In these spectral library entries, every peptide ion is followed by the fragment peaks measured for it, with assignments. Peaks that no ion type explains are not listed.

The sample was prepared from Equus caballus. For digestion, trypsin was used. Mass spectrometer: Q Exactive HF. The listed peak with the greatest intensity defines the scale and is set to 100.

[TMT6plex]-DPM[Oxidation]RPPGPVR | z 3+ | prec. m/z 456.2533
112.087 19 immonium R-NH3
157.108 4 y1-H2O+
158.092 11 y1-NH3+
175.119 58 y1+
230.170 38 whole tag
263.161 7 y5++
311.687 12 y6++
317.201 13 a1+
345.196 100 b1+
371.240 4 y3+
389.737 5 y7++
411.235 4 y4-NH3+
428.260 9 y4+
434.920 69 prec-CH4SO+++
442.249 10 b2+
498.759 7 b7++
525.287 9 b3-CH4SO+
525.314 33 y5+
605.337 6 y6-NH3+
622.366 54 y6+
Probability: 0.99

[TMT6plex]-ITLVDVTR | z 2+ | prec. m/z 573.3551
112.087 6 immonium R-NH3
158.092 13 y1-NH3+
175.119 56 y1+
187.107 3 int(VD-CO)
187.144 5 int(TL-CO)
201.123 5 int(VT)
215.103 4 int(VD)
215.139 7 int(TL)
230.170 100 whole tag
259.140 12 y2-NH3+
276.166 6 y2+
315.259 16 a1+
343.254 18 b1+
357.224 3 y3-H2O+
358.208 3 y3-NH3+
375.234 53 y3+
429.234 5 int(TLVD)
444.301 17 b2+
490.262 4 y4+
529.391 4 a3+
557.385 22 b3+
589.329 3 y5+
656.453 9 b4+
702.415 3 y6+
771.480 50 b5+
803.461 16 y7+
870.549 4 b6+
Probability: 0.99

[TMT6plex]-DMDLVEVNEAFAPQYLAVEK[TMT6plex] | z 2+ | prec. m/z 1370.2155
120.081 3 immonium F
136.076 1 immonium Y
198.123 2 int(PQ-CO)
226.118 19 int(PQ)
229.118 2 int(DL)
230.170 34 whole tag
244.092 4 int(NE)
297.155 2 int(APQ)
315.129 3 int(NEA)
343.161 2 int(EVN)
345.196 21 b1+
348.191 2 int(YLA)
376.275 25 y1+
389.181 15 int(PQY)
448.242 4 a2+
460.218 3 int(APQY)
476.237 8 b2+
487.307 3 y2-H2O+
502.265 5 int(PQYL)
505.318 20 y2+
573.303 5 int(PQYLA)
591.264 100 b3+
604.386 14 y3+
672.370 2 int(PQYLAV)
675.423 17 y4+
676.353 7 a4+
704.348 44 b4+
775.421 7 a5+
788.507 8 y5+
803.416 31 b5+
904.464 5 a6+
914.447 1 b6-H2O+
932.459 40 b6+
951.570 6 y6+
1003.531 2 a7+
1031.527 12 b7+
1145.570 6 b8+
1176.682 16 y8+
1246.617 2 a9+
1247.718 5 y9+
1274.613 7 b9+
1345.651 6 b10+
1394.786 2 y10+
1492.719 4 b11+
1563.755 2 b12+
Probability: 0.99